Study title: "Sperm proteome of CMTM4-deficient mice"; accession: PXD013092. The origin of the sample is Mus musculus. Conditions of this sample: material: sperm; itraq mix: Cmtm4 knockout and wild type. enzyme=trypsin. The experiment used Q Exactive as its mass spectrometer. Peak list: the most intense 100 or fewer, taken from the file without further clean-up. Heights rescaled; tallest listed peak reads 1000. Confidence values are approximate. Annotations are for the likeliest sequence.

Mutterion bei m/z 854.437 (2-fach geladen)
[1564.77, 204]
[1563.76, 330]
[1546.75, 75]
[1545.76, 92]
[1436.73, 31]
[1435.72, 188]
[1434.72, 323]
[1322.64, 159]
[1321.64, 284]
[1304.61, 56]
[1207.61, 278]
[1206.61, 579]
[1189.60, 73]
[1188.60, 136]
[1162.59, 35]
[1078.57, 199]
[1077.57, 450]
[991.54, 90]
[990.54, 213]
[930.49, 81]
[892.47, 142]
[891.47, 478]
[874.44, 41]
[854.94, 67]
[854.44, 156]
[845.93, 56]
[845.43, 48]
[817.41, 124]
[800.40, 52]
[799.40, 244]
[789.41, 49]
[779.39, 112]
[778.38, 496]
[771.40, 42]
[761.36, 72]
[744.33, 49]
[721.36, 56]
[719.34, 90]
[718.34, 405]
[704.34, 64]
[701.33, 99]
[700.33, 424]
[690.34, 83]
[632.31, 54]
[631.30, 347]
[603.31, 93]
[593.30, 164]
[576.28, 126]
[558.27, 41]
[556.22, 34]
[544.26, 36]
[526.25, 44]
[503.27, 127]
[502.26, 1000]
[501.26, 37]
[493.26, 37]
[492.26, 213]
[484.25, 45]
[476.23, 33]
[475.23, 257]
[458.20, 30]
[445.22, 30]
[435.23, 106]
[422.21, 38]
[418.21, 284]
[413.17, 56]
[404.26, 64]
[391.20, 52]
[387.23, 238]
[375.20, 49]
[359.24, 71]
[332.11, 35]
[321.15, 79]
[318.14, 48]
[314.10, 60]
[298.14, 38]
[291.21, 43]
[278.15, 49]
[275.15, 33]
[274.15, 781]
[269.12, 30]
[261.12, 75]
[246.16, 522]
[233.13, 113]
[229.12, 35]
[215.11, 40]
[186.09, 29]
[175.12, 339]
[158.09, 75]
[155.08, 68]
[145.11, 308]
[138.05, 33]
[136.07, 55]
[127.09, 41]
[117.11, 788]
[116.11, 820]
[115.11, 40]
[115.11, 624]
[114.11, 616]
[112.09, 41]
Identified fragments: [(112.09, "imm(R-NH3)"), (114.11, "reporter"), (115.11, "reporter"), (115.11, "reporter"), (116.11, "reporter"), (117.11, "reporter"), (127.09, "int(GP-CO)"), (136.07, "imm(Y)"), (145.11, "cleaved tag"), (155.08, "int(GP)"), (158.09, "y(1)-NH3"), (175.12, "y(1)"), (186.09, "int(GQ)"), (229.12, "int(LD)"), (233.13, "int(PY-CO)"), (246.16, "a(1)"), (261.12, "int(PY)"), (274.15, "b(1)"), (275.15, "b(1) 13C"), (314.10, "int(DES-H2O)"), (318.14, "int(GPY)"), (321.15, "y(2)-NH3"), (332.11, "int(DES)"), (359.24, "a(2)"), (387.23, "b(2)"), (418.21, "y(3)-NH3"), (435.23, "y(3)"), (475.23, "y(4)-NH3"), (476.23, "y(4)-NH3 13C"), (484.25, "b(3)-H2O"), (492.26, "y(4)"), (493.26, "y(4) 13C"), (502.26, "b(3)"), (503.27, "b(3) 13C"), (576.28, "y(5)-NH3"), (593.30, "y(5)"), (603.31, "a(4)"), (631.30, "b(4)"), (632.31, "b(4) 13C"), (690.34, "a(5)"), (700.33, "b(5)-H2O"), (701.33, "b(5)-H2O 13C"), (704.34, "y(6)-NH3"), (718.34, "b(5)"), (719.34, "b(5) 13C"), (721.36, "y(6)"), (761.36, "y(7)-NH3"), (778.38, "y(7)"), (779.39, "y(7) 13C"), (789.41, "a(6)"), (799.40, "b(6)-H2O"), (800.40, "b(6)-H2O 13C"), (817.41, "b(6)"), (845.43, "precursor-H2O^2"), (845.93, "precursor-H2O^2 13C"), (854.44, "precursor^2"), (854.94, "precursor^2 13C"), (874.44, "y(8)-NH3"), (891.47, "y(8)"), (892.47, "y(8) 13C"), (930.49, "b(7)"), (990.54, "y(9)"), (991.54, "y(9) 13C"), (1077.57, "y(10)"), (1078.57, "y(10) 13C"), (1188.60, "y(11)-H2O"), (1189.60, "y(11)-H2O 13C"), (1206.61, "y(11)"), (1207.61, "y(11) 13C"), (1304.61, "y(12)-NH3"), (1321.64, "y(12)"), (1322.64, "y(12) 13C"), (1434.72, "y(13)"), (1435.72, "y(13) 13C"), (1436.73, "y(13) 13C2")]
Proposed peptide: [iTRAQ4plex]-ELDESVLGQTGPYR, probability 0.99
Modifications: an iTRAQ 4-plex tag on the N-terminus
Formula: C71[13C]3H118N19[15N]O26
Calculated monoisotopic mass: 1706.8597 Da
Backbone bonds with an ion: 12 of 13
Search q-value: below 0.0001
From protein: Mitochondrial import inner membrane translocase subunit TIM44 (Timm44, O35857)
Location: 189-202
Protein's organism: Mus musculus
Observed mass: 1706.859 Da